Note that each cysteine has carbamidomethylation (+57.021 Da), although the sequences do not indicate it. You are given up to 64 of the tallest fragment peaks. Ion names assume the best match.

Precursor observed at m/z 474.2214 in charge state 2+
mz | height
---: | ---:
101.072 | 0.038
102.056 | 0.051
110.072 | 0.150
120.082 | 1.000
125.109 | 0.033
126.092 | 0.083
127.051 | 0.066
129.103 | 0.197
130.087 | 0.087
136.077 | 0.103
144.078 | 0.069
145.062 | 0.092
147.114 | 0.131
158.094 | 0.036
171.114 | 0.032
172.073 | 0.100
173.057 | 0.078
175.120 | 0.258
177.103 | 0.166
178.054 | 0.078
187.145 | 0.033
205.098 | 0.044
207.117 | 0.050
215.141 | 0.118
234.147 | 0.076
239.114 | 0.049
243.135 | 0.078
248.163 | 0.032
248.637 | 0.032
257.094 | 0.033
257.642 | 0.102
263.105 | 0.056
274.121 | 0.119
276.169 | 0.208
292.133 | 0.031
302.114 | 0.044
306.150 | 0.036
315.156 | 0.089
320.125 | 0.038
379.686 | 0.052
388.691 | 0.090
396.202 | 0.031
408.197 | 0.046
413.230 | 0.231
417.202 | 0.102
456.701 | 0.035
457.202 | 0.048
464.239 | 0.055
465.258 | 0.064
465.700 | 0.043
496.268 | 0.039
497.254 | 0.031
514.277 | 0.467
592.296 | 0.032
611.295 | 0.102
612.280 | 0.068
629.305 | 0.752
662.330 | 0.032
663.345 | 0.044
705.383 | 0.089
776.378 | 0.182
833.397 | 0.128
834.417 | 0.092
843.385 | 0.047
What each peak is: y1 +R = 175.120; y2 +T = 276.169; y3 +H = 413.230; y4 +T = 514.277; y4(2+) = 257.642; y5 +D = 629.305; y5(2+) = 315.156; y6 +F = 776.378; y6(2+) = 388.691; y7 +G = 833.397; y7(2+) = 417.202; b2 +NG = 172.073; y1-NH3 = 158.094; y3-NH3 = 396.202; y4-H2O = 496.268; y4-NH3 = 497.254; y4-H2O(2+) = 248.637; y5-H2O = 611.295; y5-NH3 = 612.280; y5-H2O(2+) = 306.150; y6-H2O(2+) = 379.686; y7-H2O(2+) = 408.197; b3-NH3 = 302.114; a2 = 144.078; internal-GF-CO = 177.103; internal-GF = 205.098; internal-TH = 239.114; internal-FD = 263.105; internal-GFD = 320.125; imm(H) = 110.072; imm(F) = 120.082
Possible sequences: {"NGFDTHTR": "very strong, 99%"}
Formula: C39H58N14O14; Calculated monoisotopic mass: 946.4257 Da; Backbone bonds with an ion: 7 of 7; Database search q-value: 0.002; From protein: 3DE-3beta-reductase (101735876, A0A1B2G267); Organism: Bombyx mori; Order taken from the database: none

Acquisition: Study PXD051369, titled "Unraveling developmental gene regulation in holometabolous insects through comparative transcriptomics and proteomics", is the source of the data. Derived from Bombyx mori. Peptides were generated by digestion with trypsin. The instrument in this experiment was Orbitrap Exploris 480; ions were fragmented by HCD.